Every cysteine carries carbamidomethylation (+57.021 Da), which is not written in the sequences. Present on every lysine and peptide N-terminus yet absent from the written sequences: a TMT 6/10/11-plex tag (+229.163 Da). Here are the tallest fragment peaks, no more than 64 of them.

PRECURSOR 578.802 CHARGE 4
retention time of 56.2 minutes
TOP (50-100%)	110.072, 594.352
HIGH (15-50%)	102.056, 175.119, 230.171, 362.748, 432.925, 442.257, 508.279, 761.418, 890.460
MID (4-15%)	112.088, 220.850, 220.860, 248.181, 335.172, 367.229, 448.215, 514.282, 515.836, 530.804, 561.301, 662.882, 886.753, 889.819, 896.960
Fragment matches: 175.119 = y1, 448.215 = y4, 561.301 = y5, 761.418 = y7, 890.460 = y8, 367.229 = b1, 362.748 = b2++, 594.352 = b7-H3PO4++, 662.882 = b8-H3PO4++, 102.056 = Imm-E, 110.072 = Imm-H, 112.088 = Imm-R-NH3, 230.171 = intact tag
Likeliest peptide: HKPPS[Phospho]AEHESLLSGER - 99%
Modified residues: phosphorylation on S5
Calculated mass: 2311.1728 Da
Matched intensity: 72%
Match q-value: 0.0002
Protein: Voltage-dependent T-type calcium channel subunit alpha (Cacna1i, E9Q7P2)
Location: 954-969
Protein's organism: Mus musculus
Neutral mass: 2311.179 Da
Order taken from the database: P3-H8, S10-L11, S13-E15

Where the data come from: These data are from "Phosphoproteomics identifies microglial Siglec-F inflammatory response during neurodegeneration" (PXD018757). The sample analysed here came from Mus musculus. Proteins were proteolysed with trypsin. The technique used to fragment the peptides was HCD.